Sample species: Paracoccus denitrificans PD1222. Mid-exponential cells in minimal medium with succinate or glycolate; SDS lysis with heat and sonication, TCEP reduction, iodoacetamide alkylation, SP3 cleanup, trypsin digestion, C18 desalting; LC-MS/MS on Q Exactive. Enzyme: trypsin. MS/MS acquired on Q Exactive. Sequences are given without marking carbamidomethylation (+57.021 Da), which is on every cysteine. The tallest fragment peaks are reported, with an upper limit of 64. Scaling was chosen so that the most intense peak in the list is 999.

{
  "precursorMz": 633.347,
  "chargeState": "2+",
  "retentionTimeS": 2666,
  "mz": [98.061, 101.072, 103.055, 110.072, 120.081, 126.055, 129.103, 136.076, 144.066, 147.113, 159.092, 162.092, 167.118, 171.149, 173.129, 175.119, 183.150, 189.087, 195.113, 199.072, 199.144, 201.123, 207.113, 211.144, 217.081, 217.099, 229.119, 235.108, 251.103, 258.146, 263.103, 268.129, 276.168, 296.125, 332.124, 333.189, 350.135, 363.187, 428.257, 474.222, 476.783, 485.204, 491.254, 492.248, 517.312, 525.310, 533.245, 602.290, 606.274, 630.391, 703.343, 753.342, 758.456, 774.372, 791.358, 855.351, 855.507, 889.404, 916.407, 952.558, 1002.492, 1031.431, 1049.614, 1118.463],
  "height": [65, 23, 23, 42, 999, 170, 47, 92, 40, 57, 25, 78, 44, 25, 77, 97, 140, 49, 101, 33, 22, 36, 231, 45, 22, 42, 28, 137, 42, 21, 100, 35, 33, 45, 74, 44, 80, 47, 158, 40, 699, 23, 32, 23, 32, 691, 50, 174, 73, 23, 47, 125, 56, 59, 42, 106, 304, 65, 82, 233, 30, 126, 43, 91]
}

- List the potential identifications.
  DTPPPGALAVATR [almost certain, 99%]

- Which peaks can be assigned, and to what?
  175.119 -> y1; 189.087 -> a2; 199.072 -> b2-H2O; 217.081 -> b2; 276.168 -> y2; 296.125 -> b3-H2O; 428.257 -> y9(2+); 476.783 -> y10(2+); 517.312 -> y5; 525.310 -> y11(2+); 630.391 -> y6; 758.456 -> y8; 855.507 -> y9; 952.558 -> y10; 1049.614 -> y11
Likely interfering peptide: FSDYFDQSEK (2+, m/z 633.27): 147.113 -> y1; 235.108 -> b2; 350.135 -> b3; 363.187 -> y3; 606.274 -> y5; 753.342 -> y6; 916.407 -> y7; 1031.431 -> y8; 1118.463 -> y9